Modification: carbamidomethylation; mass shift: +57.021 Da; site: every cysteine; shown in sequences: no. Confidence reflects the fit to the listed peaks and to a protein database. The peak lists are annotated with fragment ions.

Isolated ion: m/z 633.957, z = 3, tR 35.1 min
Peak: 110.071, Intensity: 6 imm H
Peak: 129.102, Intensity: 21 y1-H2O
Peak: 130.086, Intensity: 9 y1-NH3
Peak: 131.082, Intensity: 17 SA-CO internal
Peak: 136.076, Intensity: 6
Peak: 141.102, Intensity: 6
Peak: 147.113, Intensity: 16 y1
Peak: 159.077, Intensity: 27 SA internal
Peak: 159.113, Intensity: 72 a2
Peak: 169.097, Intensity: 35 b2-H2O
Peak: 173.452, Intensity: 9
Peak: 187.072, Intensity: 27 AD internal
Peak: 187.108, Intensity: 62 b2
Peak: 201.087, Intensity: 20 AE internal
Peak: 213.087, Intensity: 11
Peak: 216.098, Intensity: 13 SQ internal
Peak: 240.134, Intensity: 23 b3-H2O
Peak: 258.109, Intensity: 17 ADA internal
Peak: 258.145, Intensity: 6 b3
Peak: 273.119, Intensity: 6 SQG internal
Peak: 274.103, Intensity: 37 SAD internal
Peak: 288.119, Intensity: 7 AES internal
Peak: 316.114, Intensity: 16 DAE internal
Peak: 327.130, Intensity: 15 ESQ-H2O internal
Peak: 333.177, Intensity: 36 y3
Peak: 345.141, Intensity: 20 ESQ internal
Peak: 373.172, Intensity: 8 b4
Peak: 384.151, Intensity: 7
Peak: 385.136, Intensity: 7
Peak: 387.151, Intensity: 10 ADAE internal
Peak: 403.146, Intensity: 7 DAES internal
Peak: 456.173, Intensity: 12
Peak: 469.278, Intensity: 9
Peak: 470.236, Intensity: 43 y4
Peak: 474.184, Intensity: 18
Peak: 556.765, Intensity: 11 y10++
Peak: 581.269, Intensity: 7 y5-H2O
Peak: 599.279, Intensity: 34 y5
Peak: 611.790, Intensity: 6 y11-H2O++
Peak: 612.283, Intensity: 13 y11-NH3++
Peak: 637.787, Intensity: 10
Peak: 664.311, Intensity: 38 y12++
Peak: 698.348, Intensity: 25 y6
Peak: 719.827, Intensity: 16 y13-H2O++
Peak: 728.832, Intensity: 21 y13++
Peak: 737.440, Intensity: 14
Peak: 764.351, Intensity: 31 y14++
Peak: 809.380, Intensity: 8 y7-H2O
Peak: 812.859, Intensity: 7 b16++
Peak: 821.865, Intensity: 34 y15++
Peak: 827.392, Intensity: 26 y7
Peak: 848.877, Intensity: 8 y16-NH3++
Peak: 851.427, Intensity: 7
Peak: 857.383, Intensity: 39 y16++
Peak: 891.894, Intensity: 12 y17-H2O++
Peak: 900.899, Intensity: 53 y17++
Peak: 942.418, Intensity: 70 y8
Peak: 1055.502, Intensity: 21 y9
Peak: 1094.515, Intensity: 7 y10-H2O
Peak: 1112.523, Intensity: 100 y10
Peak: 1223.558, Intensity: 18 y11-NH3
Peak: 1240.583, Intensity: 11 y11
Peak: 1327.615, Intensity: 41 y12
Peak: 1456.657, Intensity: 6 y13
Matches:
1. VSADAESQGLDEVEHGEK: 99%
Modified residues: none | Chemical formula: C77H122N22O34 | Explained intensity: 91% | Bond coverage: 17 of 17 | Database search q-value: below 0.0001 | Protein's organism: Sulfurospirillum multivorans | Neutral mass: 1898.849 Da

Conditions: Species in the dataset: Sulfurospirillum multivorans and Sulfurospirillum cavolei NBRC 109482. Recorded for this sample: material: cells; extract: crude extract, short SDS gel cleanup. Digested with trypsin. Which instrument and fragmentation? Orbitrap Fusion and HCD.